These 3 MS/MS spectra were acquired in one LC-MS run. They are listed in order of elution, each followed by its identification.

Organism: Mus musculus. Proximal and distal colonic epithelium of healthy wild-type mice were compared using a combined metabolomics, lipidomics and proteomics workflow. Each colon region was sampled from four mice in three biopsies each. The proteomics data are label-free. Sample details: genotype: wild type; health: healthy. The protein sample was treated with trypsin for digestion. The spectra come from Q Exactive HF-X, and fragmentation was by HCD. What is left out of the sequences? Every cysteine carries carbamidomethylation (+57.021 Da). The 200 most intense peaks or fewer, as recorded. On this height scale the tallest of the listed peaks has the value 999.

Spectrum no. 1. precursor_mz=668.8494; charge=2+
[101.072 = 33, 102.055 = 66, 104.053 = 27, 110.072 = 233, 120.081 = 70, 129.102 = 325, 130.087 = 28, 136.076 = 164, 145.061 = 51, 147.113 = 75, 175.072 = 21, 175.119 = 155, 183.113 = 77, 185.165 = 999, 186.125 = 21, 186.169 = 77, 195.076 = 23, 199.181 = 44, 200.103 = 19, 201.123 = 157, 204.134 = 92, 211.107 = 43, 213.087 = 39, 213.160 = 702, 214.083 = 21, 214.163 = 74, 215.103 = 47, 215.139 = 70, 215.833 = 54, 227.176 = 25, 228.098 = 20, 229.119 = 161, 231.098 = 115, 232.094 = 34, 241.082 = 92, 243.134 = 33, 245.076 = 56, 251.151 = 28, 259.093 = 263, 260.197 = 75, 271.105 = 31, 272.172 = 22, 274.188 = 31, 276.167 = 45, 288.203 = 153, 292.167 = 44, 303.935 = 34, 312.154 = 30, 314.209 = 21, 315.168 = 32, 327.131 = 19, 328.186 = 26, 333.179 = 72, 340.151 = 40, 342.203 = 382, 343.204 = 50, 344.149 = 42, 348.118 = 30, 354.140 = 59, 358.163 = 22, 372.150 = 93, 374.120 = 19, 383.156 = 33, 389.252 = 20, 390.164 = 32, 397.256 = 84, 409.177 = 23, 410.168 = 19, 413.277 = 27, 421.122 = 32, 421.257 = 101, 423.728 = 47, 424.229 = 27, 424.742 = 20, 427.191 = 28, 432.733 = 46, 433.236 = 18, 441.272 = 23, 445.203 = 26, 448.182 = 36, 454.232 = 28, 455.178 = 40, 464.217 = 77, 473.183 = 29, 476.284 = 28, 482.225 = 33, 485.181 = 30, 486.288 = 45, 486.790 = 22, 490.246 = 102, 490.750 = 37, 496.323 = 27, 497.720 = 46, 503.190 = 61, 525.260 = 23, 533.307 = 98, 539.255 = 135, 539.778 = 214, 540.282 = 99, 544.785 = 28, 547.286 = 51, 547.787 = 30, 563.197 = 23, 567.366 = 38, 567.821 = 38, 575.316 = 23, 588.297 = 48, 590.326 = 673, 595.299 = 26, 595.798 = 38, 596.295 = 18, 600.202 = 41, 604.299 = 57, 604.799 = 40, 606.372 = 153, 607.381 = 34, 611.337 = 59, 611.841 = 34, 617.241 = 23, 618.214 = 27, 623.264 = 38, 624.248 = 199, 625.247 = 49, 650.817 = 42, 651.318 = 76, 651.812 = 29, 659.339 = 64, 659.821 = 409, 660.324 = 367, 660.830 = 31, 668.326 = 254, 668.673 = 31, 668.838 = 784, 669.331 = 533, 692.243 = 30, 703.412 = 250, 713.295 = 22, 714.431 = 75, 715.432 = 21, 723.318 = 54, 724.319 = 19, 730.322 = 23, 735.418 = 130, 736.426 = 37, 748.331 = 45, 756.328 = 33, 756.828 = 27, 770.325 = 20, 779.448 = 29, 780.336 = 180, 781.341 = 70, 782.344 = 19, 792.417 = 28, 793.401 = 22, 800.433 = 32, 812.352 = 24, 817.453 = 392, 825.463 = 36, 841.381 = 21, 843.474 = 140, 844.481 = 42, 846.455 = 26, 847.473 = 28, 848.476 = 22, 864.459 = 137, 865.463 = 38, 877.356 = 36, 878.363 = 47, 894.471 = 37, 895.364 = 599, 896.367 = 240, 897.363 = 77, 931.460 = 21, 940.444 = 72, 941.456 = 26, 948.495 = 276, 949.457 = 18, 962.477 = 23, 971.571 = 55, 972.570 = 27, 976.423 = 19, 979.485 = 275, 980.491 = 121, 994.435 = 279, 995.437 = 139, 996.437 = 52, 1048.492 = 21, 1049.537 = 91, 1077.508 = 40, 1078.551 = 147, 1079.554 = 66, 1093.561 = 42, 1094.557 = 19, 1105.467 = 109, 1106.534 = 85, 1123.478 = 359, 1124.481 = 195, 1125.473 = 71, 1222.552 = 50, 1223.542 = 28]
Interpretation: DSYKEFAVHLK [probable]
Precursor mass error: +1.5 ppm
Bond coverage: 10 of 10
Annotation:
m/z 129.102: y1-H2O
m/z 110.072: immonium H
m/z 136.076: immonium Y
m/z 843.474: y7
m/z 539.255: b9++
m/z 397.256: y3
m/z 147.113: y1
m/z 714.431: y6
m/z 260.197: y2
m/z 940.444: b8
m/z 120.081: immonium F
m/z 102.055: immonium E
m/z 611.337: y10++
m/z 971.571: y8
m/z 486.288: y8++
m/z 844.481: y7 isotope
m/z 1077.508: b9
m/z 567.366: y5
m/z 623.264: b5
m/z 567.821: y9++
m/z 595.798: b10++
m/z 825.463: y7-H2O
m/z 611.841: y10++ isotope
m/z 348.118: b3-H2O
m/z 130.087: y1-NH3
m/z 496.323: y4
m/z 972.570: y8 isotope
m/z 486.790: y8++ isotope
m/z 175.072: a2
m/z 715.432: y6 isotope
m/z 841.381: b7
m/z 596.295: b10++ isotope
Another precursor seems to contribute: SGSGTMNLGGSLTR, charge 2, m/z 669.33; its peaks: b2 145.061, y1 175.119, b3 232.094, y2 276.167, y3 389.252, b5 390.164, y4 476.284, y5 533.307, y6 590.326, y7 703.412, b8 748.331, y8 817.453, y9 948.495, y10 1049.537

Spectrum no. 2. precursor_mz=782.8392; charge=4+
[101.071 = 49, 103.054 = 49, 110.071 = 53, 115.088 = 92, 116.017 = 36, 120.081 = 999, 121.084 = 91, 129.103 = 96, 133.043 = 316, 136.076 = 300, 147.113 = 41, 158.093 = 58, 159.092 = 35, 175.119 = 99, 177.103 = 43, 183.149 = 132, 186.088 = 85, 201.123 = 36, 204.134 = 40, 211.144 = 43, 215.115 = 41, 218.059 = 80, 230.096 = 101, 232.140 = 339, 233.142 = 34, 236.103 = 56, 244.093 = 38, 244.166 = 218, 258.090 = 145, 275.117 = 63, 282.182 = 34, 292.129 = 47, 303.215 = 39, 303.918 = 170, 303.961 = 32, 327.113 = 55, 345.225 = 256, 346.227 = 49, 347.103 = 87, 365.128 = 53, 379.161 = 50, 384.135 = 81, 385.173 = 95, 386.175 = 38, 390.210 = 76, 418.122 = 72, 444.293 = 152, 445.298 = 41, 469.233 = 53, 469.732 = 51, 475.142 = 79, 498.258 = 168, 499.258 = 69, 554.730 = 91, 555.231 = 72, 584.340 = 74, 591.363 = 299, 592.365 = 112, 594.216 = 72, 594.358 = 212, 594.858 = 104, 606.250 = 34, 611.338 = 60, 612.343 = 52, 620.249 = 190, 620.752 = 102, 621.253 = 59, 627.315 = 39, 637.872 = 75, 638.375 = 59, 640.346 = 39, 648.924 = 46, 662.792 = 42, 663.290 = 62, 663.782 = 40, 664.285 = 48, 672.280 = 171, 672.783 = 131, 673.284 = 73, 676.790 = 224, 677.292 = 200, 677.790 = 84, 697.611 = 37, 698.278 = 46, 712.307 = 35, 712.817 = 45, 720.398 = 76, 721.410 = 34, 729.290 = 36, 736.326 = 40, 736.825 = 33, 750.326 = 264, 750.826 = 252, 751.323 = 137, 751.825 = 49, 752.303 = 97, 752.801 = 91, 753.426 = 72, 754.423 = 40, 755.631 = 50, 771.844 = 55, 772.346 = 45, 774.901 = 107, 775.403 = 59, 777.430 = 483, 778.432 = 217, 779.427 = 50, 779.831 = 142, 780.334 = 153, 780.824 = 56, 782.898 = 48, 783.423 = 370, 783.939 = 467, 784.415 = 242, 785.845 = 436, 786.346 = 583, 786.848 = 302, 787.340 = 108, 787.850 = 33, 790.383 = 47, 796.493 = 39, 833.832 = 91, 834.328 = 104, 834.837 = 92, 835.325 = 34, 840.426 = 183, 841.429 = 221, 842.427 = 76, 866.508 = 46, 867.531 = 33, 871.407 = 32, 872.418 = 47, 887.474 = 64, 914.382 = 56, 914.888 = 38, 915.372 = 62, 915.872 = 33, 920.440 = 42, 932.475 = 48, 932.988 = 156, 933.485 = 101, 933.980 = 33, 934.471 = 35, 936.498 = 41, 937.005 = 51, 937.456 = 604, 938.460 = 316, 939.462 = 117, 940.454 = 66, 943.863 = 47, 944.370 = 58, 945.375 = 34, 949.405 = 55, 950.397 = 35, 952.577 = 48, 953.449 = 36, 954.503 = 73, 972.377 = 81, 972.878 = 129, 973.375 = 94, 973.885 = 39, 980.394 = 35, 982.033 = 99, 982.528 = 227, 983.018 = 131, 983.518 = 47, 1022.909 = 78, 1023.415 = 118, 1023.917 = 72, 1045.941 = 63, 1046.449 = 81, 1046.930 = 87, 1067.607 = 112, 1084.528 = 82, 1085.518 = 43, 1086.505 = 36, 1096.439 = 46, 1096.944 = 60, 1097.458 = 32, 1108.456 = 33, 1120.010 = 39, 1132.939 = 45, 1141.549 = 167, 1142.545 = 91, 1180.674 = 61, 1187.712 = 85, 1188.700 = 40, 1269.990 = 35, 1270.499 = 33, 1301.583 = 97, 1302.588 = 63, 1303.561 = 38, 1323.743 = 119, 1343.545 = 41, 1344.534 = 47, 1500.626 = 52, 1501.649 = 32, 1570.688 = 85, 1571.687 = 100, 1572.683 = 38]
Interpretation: KYCEHDFQMLFAPCCGFCGEFVIGR [secure]
Precursor mass error: +0.2 ppm
Bond coverage: 18 of 24
Annotation:
m/z 120.081: immonium F
m/z 937.456: y8
m/z 786.346: b12++ isotope
m/z 777.430: y7
m/z 785.845: b12++
m/z 232.140: y2
m/z 133.043: immonium C(cam)
m/z 938.460: y8 isotope
m/z 786.848: b12++ 2nd isotope
m/z 136.076: immonium Y
m/z 591.363: y5
m/z 750.326: b11++
m/z 345.225: y3
m/z 750.826: b11++ isotope
m/z 676.790: b10++
m/z 778.432: y7 isotope
m/z 677.292: b10++ isotope
m/z 620.249: b9++
m/z 1141.549: y10
m/z 780.334: y13++ isotope
m/z 444.293: y4
m/z 258.090: PC internal
m/z 779.831: y13++
m/z 751.323: b11++ 2nd isotope
m/z 1023.415: b16++ isotope
m/z 939.462: y8 2nd isotope
m/z 592.365: y5 isotope
m/z 620.752: b9++ isotope
m/z 230.096: PC-CO internal
m/z 1571.687: b12 isotope
m/z 175.119: y1
m/z 1301.583: y11
m/z 1142.545: y10 isotope
m/z 554.730: b8++
m/z 121.084: immonium F isotope
m/z 347.103: CGE internal
m/z 1570.688: b12
m/z 677.790: b10++ 2nd isotope
m/z 1084.528: y9
m/z 218.059: CG internal
m/z 475.142: PCCG internal
m/z 1022.909: b16++
m/z 720.398: y6
m/z 555.231: b8++ isotope
m/z 1023.917: b16++ 2nd isotope
m/z 418.122: PCC internal
m/z 1302.588: y11 isotope
m/z 1096.944: b17++ isotope
m/z 621.253: b9++ 2nd isotope
m/z 158.093: y1-NH3
m/z 914.382: b14++
m/z 469.233: y8++
m/z 110.071: immonium H
m/z 365.128: CGF internal
m/z 1500.626: y24++
m/z 469.732: y8++ isotope
m/z 346.227: y3 isotope
m/z 101.071: immonium Q
m/z 751.825: b11++ 3rd isotope
m/z 1096.439: b17++
m/z 920.440: y8-NH3
m/z 445.298: y4 isotope
m/z 215.115: y2-NH3
m/z 1572.683: b12 2nd isotope
m/z 914.888: b14++ isotope
m/z 980.394: b7
m/z 233.142: y2 isotope
m/z 1108.456: b8

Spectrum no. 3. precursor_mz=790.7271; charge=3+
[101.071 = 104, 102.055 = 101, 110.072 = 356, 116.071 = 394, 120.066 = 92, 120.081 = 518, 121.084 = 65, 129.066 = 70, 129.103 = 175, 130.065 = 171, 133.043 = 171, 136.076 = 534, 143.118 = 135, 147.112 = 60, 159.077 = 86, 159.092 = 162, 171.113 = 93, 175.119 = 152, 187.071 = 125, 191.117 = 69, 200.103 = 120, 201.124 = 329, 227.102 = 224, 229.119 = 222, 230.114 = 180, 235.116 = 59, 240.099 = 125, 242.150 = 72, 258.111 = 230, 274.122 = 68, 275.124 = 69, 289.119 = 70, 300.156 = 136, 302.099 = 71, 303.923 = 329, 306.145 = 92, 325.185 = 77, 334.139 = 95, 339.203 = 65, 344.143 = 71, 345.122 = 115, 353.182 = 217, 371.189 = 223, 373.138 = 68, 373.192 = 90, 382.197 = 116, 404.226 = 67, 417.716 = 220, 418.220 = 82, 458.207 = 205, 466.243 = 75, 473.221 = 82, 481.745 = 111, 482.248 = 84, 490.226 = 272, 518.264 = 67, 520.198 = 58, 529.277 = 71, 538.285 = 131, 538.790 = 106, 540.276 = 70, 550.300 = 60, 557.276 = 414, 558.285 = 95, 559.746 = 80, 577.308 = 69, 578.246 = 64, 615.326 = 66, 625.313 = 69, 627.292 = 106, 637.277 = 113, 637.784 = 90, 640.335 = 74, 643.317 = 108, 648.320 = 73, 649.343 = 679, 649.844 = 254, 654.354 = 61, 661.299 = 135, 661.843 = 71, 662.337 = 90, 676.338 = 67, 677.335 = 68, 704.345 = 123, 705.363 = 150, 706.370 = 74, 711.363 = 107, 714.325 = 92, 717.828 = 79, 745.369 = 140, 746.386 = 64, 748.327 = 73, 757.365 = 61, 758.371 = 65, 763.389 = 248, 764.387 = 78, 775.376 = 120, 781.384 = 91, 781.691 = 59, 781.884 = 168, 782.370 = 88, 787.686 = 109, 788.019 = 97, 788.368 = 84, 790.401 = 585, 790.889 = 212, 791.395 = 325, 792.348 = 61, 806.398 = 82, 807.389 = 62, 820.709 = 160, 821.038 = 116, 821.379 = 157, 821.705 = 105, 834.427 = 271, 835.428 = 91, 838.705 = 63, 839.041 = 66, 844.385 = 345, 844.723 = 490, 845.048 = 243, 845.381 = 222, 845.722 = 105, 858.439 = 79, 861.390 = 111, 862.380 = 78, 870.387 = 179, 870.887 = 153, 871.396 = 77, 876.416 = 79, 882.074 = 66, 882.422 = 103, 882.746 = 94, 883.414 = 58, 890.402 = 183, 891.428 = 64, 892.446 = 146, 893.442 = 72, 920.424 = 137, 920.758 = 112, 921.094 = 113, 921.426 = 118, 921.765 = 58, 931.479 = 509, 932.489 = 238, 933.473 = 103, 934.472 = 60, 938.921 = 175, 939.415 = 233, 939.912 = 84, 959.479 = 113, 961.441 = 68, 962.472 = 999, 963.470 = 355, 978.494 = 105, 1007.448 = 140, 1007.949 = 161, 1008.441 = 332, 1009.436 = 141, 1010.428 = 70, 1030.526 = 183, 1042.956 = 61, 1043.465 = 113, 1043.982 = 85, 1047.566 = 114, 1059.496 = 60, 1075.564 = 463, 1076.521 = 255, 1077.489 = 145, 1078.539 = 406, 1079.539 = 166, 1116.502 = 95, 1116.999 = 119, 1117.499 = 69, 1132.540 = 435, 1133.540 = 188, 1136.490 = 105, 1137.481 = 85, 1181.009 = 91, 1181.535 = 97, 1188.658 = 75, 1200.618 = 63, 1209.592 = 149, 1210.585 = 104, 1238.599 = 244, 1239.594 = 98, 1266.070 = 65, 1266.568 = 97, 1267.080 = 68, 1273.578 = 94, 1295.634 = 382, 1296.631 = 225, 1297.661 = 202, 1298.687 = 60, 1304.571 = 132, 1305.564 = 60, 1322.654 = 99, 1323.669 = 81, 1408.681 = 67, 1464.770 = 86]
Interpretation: RVFSSWAQLYGITFSHPSWT [secure]
Precursor mass error: +0.1 ppm
Bond coverage: 13 of 19
Annotation:
m/z 962.472: b8
m/z 136.076: immonium Y
m/z 120.081: immonium F
m/z 1075.564: b9
m/z 1132.540: y10
m/z 1295.634: b11
m/z 110.072: immonium H
m/z 963.470: b8 isotope
m/z 490.226: y4
m/z 834.427: b7
m/z 763.389: b6
m/z 1296.631: b11 isotope
m/z 417.716: b7++
m/z 1133.540: y10 isotope
m/z 159.092: immonium W
m/z 745.369: b6-H2O
m/z 538.285: b9++
m/z 382.197: b6++
m/z 1047.566: a9
m/z 861.390: y7
m/z 481.745: b8++
m/z 627.292: y5
m/z 538.790: b9++ isotope
m/z 101.071: immonium Q
m/z 102.055: y1-H2O
m/z 306.145: y2
m/z 714.325: y6
m/z 120.066: y1
m/z 835.428: b7 isotope
m/z 373.192: b6-H2O++
m/z 482.248: b8++ isotope
m/z 418.220: b7++ isotope
m/z 764.387: b6 isotope
m/z 648.320: b11++
m/z 529.277: b9-H2O++
m/z 577.308: b5
m/z 1408.681: y12
m/z 121.084: immonium F isotope
m/z 746.386: b13-H2O++